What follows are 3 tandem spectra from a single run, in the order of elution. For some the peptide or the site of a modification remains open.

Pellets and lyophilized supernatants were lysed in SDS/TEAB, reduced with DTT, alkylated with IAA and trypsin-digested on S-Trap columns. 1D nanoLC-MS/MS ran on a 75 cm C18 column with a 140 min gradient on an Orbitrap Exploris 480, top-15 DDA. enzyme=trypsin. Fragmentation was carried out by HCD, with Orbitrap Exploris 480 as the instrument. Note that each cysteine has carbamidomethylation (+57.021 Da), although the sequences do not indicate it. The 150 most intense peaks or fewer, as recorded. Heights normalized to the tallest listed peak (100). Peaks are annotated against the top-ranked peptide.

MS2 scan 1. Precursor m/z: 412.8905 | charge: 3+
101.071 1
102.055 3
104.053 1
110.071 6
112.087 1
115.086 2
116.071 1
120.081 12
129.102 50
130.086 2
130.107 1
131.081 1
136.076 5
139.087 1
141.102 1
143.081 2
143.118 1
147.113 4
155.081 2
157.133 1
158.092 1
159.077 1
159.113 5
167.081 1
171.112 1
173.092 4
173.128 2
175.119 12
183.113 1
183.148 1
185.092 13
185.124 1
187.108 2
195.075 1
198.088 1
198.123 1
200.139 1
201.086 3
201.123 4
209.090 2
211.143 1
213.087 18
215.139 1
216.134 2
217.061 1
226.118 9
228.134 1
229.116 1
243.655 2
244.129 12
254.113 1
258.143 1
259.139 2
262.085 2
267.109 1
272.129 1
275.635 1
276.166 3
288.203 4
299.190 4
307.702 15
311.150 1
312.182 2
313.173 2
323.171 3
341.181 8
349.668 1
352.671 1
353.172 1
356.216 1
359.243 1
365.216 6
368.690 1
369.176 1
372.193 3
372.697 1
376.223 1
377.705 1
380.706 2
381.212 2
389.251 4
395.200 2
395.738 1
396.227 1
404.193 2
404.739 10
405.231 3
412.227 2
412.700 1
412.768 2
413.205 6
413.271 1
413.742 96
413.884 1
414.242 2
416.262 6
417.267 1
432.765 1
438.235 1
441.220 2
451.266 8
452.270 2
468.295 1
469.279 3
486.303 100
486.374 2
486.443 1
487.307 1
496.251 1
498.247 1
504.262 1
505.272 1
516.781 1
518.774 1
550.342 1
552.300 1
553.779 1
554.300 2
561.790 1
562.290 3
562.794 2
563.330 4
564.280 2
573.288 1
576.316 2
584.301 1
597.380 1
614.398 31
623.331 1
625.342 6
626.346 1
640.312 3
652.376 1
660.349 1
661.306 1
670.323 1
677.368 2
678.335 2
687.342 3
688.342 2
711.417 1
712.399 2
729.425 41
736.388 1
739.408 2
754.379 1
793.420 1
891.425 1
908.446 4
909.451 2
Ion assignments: y1+ 175.119, y2+ 288.203, y3+ 451.266, y6+ 793.420, y7+ 908.446, y8++ 518.774, y9++ 562.290, b2+ 201.123, b5+ 573.288, y1-NH3+ 158.092, y7-NH3+ 891.425, y9-NH3++ 553.779, b2-H2O+ 183.113, a2+ 173.128, E immonium 102.055, R-NH3 immonium 112.087, Y immonium 136.076, y3+ isotope 452.270, y9++ isotope 562.794, y7+ isotope 909.451
Best match: LSKDENVYLR
Estimated confidence: 90%
Runners-up: none in contention
Calculated monoisotopic mass: 1235.6510 Da | Error: -1.1 ppm | Backbone bonds with an ion: 8 of 9 | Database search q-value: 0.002 | Neutral mass: 1235.650 Da

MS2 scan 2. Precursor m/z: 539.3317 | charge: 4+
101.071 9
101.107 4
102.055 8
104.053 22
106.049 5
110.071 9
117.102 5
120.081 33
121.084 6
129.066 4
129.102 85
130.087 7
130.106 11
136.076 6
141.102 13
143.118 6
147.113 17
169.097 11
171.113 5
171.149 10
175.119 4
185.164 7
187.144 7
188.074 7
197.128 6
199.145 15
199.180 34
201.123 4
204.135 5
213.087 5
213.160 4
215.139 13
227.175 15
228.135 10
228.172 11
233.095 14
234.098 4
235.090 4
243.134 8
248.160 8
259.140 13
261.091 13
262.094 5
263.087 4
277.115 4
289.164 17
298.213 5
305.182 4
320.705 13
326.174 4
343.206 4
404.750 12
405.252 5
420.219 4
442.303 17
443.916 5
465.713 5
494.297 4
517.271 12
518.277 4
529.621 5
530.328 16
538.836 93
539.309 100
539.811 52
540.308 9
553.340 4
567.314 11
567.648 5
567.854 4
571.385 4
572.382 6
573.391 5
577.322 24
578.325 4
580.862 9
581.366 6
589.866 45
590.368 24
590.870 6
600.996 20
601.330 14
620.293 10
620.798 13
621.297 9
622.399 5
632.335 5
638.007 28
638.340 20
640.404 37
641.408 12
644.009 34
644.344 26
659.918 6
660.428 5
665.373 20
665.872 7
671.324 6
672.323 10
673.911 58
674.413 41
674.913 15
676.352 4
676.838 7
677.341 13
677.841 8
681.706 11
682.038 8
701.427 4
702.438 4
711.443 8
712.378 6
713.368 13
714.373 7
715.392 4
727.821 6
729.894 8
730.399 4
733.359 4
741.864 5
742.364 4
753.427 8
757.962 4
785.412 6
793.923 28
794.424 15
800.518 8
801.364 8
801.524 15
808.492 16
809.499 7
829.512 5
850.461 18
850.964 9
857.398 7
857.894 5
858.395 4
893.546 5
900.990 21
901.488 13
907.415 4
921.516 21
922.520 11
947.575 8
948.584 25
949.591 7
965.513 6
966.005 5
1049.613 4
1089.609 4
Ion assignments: y1+ 147.113, y4+ 442.303, y6+ 640.404, y6++ 320.705, y7+ 711.443, y8+ 808.492, y8++ 404.750, b2+ 199.145, b3+ 298.213, b11++ 589.866, b13++ 673.911, b15++ 757.962, y1-H2O+ 129.102, y1-NH3+ 130.087, y2-H2O+ 228.172, b11-H2O++ 580.862, a2+ 171.149, int PTPVV 494.297, K immonium 101.107, y1-H2O+ isotope 130.106, y8++ isotope 405.252, b11-H2O++ isotope 581.366, b11++ isotope 590.368, b11++ 2nd isotope 590.870, y6+ isotope 641.408, b13++ isotope 674.413, b13++ 2nd isotope 674.913, y8+ isotope 809.499
Best match: VVVKPVTRPTTPAPAPTPVVK
Estimated confidence: 90%
Runners-up: none in contention
Calculated monoisotopic mass: 2153.2936 Da | Error: +1.9 ppm | Backbone bonds with an ion: 8 of 20 | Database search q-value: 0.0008 | Neutral mass: 2153.298 Da

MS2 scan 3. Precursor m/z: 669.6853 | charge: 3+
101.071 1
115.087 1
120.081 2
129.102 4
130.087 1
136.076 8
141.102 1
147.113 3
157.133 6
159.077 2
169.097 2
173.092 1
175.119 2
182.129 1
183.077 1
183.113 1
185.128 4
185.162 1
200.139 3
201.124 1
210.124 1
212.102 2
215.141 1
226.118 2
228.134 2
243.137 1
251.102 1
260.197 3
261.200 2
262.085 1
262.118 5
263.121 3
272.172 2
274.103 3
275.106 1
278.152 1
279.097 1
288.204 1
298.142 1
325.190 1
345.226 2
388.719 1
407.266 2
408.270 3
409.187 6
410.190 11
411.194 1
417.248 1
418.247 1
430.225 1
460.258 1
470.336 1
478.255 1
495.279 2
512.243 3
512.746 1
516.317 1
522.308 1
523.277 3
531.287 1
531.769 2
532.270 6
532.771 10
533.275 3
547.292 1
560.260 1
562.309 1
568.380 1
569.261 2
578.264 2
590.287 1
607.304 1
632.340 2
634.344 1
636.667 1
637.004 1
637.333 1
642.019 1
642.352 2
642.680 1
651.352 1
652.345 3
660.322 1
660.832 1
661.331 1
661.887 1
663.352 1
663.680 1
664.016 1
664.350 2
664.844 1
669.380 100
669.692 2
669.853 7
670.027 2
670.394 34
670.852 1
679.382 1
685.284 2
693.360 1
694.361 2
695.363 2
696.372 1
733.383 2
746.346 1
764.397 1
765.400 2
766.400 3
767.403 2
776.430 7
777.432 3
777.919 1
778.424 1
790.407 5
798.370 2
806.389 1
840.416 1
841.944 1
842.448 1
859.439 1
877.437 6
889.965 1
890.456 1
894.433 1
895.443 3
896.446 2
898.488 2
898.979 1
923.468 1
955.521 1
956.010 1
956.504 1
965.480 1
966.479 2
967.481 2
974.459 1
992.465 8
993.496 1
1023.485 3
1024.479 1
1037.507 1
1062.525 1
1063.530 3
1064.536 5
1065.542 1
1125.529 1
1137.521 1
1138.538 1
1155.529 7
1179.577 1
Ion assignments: y1+ 175.119, y3+ 417.248, y4+ 516.317, y5+ 679.382, y6+ 776.430, y6++ 388.719, y7+ 923.468, y8+ 1037.507, y15++ 840.416, y16++ 889.965, b2+ 228.134, b13++ 664.350, b2-H2O+ 210.124, b8-NH3+ 766.400, b12-NH3++ 607.304, a1+ 101.071, a2+ 200.139, p-H2O+++ 663.352, Y immonium 136.076, y3+ isotope 418.247, b8-NH3+ isotope 767.403, y6+ isotope 777.432
Best match: QVVADKAASVNM[+15.9949]PYVIER via the M+1 peak
Estimated confidence: 35%
Runners-up: none in contention
Neutral mass: 2006.034 Da (M+1 peak)